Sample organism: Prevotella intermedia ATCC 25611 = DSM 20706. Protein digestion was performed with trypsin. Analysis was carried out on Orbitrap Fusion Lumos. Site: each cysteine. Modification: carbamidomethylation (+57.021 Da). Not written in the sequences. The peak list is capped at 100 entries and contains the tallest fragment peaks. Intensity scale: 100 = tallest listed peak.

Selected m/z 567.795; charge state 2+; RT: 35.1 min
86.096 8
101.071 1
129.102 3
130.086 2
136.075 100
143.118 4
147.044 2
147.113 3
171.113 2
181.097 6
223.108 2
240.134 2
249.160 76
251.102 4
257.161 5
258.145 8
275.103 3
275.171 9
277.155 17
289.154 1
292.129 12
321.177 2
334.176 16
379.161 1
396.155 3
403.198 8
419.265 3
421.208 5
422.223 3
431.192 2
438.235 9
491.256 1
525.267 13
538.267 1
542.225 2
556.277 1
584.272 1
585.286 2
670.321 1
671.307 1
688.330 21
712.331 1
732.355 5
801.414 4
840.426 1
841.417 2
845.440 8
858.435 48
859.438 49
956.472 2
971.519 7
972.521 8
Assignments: 147.113 y1 +K, 275.171 y2 +Q, 438.235 y3 +Y, 525.267 y4 +S, 688.330 y5 +Y, 801.414 y6 +I, 858.435 y7 +G, 971.519 y8 +L, 277.155 b2 +YL, 334.176 b3 +G, 129.102 y1-H2O, 130.086 y1-NH3, 257.161 y2-H2O, 258.145 y2-NH3, 421.208 y3-NH3, 670.321 y5-H2O, 671.307 y5-NH3, 840.426 y7-H2O, 249.160 a2, 143.118 internal LG-CO, 171.113 internal LG, 223.108 internal YS-CO, 251.102 internal YS, 379.161 internal SYQ, 542.225 internal YSYQ, 86.096 imm. L/I, 101.071 imm. Q, 136.075 imm. Y, 859.438 y7 iso1, 972.521 y8 iso1
Peptide: YLGIYSYQK
Match probability: 99%
Could also be: none found
Formula: C55H79N11O15 | Monoisotopic mass: 1133.5757 Da | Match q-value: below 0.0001 | Precursor neutral mass: 1133.575 Da | Order taken from the database: none
Likely also present: YQIFYTSSK, 2+, precursor 568.78. Ions: 292.129 b2, 321.177 y3, 422.223 y4, 585.286 y5, 732.355 y6, 845.440 y7